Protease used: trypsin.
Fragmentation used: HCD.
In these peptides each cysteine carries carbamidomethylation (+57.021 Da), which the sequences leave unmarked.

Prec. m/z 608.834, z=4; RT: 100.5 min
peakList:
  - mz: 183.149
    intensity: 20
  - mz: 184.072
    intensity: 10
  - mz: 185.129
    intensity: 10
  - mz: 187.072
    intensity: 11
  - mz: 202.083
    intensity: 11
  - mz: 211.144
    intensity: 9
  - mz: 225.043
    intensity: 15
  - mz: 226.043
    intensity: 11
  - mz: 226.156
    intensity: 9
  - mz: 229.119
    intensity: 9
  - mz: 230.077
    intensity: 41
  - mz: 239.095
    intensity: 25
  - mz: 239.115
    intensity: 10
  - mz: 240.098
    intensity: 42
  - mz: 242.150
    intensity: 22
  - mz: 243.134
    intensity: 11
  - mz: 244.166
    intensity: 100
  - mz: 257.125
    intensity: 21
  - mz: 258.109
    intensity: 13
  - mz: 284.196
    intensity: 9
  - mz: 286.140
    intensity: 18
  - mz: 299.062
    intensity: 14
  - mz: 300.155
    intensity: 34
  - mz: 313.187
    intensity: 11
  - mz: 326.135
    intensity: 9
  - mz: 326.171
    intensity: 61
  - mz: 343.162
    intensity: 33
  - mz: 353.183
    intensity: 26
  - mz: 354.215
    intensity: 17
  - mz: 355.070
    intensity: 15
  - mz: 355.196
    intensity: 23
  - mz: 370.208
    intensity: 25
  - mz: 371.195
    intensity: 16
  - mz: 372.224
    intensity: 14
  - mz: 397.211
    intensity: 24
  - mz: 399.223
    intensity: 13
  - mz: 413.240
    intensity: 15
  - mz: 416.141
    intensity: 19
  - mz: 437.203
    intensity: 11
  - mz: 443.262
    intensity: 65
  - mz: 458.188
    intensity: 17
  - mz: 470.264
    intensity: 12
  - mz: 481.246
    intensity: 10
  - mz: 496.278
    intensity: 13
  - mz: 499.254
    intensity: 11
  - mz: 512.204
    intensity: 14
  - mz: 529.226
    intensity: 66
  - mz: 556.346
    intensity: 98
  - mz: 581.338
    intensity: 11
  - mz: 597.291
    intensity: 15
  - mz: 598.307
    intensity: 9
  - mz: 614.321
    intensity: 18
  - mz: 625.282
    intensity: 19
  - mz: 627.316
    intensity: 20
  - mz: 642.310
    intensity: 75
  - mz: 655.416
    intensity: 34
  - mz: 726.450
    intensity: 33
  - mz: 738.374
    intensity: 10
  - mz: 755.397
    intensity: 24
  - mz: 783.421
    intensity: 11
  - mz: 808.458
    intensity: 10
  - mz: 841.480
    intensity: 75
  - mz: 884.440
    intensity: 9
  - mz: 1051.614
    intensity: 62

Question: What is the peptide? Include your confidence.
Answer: NDIDALIEQLQQPLDAVLAQPK [99%]

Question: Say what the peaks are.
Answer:
  183.15 int(PL-CO)
  185.13 int(AL)
  187.07 int(DA)
  202.08 a2
  211.14 int(PL)
  226.16 y2-H2O
  229.12 int(DI)
  230.08 b2
  240.10 int(EQ-H2O)
  242.15 int(QL)
  243.13 int(IE)
  244.17 y2
  257.13 int(QQ)
  258.11 int(EQ)
  284.20 int(AVL)
  286.14 int(DAV)
  300.16 int(IDA)
  313.19 int(LAQ)
  326.14 b3-NH3
  326.17 int(PLD)
  343.16 b3
  353.18 int(IEQ-H2O)
  354.22 y3-H2O
  355.20 y3-NH3
  370.21 int(QLQ)
  371.20 int(IEQ)
  372.22 y3
  397.21 int(PLDA)
  399.22 int(LDAV)
  413.24 int(IDAL)
  443.26 y4
  458.19 b4
  496.28 int(PLDAV)
  499.25 int(EQLQ)
  512.20 b5-NH3
  529.23 b5
  556.35 y5
  581.34 y11-H2O^2
  625.28 b6-NH3
  642.31 b6
  655.42 y6
  726.45 y7
  738.37 b7-NH3
  755.40 b7
  841.48 y8
  884.44 b8
  1051.61 y10

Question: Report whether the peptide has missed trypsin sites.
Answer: None present.

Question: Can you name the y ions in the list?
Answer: y2, y3, y4, y5, y6, y7, y8 and y10.

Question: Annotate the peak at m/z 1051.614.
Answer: Ion y10 is the peak at m/z 1051.614: the last 10 residues (PLDAVLAQPK), charge 1+.

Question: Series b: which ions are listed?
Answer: b2, b3, b4, b5, b6, b7 and b8.